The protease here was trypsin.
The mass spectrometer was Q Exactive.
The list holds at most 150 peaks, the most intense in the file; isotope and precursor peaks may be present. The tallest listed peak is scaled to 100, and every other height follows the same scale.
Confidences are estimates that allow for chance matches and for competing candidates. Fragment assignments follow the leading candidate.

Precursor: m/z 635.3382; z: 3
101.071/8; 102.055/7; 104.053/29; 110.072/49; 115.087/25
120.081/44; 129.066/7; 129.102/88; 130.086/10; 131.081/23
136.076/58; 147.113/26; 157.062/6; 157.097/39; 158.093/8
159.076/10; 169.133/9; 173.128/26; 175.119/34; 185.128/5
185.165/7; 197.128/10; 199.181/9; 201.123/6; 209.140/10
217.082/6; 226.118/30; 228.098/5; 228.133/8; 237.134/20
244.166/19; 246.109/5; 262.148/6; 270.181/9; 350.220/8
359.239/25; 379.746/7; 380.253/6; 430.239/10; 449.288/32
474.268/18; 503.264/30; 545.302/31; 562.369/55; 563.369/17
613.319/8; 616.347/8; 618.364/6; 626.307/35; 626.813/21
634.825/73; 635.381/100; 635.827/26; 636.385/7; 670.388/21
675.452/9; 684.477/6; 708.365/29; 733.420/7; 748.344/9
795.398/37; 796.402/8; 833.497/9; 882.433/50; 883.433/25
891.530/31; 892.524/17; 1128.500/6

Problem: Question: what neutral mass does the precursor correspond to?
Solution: With 1.00728 as the proton mass, (m/z − 1.00728) × 3 = 1902.993 Da.

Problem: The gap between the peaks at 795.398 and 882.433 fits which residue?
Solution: gap=87.035; residue=serine (S); residue mass=87.032

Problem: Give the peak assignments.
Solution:
y1 175.119
y3 359.239
y4 474.268
y5 545.302
y6 708.365
y7 795.398
y8 882.433
y10 1128.500
b2 237.134
b3 350.220
b4 449.288
b5 562.369
b6 675.452
b8 891.530
y1-NH3 158.093
b7-H2O^2+ 379.746
a2 209.140
int. AL 185.128
int. TD 217.082
immonium M 104.053
immonium H 110.072
immonium Y 136.076
b5 isotope 563.369
y7 isotope 796.402
y8 isotope 883.433

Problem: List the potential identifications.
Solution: HVLVILTDMSSYADALR
Confidence: very high, 99%
Alternatives: none

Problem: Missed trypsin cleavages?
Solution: The peptide contains none.

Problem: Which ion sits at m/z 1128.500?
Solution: Assignment for m/z 1128.500: y10, i.e. the last 10 residues (DMSSYADALR), charge 1+.

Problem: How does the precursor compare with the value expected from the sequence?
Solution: Calculation gives m/z 635.3364, hence an error of +2.9 ppm.